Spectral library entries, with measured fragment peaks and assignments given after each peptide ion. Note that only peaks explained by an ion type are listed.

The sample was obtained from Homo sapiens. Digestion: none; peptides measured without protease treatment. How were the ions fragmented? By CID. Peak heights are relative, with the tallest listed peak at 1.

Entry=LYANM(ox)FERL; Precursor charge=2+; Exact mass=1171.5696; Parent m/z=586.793
#mz	Int.	annotation
249.159	0.326	a2
277.154	0.224	b2
288.202	0.138	y2
348.191	0.081	b3
417.242	0.069	y3
448.717	0.105	y7++
512.731	0.107	b8-NH3++
521.244	0.272	b8++
530.250	0.134	y8++
554.789	0.085	precursor-CH4SO++
564.315	0.157	y4
711.349	0.084	y5
825.393	0.318	y6
879.404	0.058	y7-NH3
885.383	0.064	b7
896.428	1.000	y7
ID confidence: 99%